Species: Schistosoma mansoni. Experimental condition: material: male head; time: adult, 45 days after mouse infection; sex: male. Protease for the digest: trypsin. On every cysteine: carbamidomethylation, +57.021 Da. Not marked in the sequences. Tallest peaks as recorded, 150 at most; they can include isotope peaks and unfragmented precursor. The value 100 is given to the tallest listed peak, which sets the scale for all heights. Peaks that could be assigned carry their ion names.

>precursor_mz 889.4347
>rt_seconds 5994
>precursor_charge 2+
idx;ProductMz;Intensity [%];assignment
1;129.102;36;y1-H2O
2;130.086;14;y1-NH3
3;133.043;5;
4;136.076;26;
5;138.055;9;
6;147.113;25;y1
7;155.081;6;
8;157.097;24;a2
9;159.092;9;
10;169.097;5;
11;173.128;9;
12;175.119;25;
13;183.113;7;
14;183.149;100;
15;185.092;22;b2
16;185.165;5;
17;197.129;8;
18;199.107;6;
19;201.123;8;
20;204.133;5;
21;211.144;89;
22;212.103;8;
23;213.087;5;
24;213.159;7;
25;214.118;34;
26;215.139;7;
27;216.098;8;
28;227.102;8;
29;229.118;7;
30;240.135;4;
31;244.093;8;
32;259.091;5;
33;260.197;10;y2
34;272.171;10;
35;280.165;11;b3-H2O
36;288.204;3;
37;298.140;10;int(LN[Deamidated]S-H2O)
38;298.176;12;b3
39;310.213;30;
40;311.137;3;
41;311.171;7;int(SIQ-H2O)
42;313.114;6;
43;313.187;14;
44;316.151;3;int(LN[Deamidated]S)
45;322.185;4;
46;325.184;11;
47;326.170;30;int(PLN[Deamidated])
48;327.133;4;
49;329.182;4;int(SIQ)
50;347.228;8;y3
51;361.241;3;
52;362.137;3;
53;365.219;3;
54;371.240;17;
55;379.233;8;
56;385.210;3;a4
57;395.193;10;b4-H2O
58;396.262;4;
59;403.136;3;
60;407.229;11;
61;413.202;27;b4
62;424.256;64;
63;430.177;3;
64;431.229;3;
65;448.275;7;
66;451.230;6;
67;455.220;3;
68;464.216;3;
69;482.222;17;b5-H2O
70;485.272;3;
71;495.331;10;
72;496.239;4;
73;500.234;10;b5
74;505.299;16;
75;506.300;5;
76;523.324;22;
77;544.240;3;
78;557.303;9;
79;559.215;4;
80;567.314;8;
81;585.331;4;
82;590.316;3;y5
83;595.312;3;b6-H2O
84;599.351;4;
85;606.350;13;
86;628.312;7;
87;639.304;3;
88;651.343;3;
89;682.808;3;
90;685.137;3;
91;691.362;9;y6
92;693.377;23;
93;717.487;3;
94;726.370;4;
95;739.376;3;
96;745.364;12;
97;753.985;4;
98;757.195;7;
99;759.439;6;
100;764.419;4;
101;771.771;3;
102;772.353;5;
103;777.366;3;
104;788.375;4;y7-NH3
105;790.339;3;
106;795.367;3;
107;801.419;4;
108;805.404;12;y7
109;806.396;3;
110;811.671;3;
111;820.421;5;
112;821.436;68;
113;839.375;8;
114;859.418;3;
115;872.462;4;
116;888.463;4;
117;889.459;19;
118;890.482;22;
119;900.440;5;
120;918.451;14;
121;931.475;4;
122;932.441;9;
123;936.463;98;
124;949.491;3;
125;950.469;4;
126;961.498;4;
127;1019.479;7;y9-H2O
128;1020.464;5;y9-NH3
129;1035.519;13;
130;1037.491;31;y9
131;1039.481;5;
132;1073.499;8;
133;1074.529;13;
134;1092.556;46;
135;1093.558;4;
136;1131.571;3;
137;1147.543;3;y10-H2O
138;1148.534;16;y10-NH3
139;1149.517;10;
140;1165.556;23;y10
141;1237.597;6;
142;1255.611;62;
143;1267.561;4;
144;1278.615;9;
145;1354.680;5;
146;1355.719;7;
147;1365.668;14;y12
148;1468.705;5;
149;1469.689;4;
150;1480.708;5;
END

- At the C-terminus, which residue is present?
  Residue: lysine (K).

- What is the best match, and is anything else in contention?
  SPLN[Deamidated]SIQTMNTNESIK (near certain, 99%)

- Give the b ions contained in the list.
  b2, b3, b4 and b5.

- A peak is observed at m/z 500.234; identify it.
  Peak m/z 500.234 -> b5: the first 5 residues (SPLNS), charge 1+.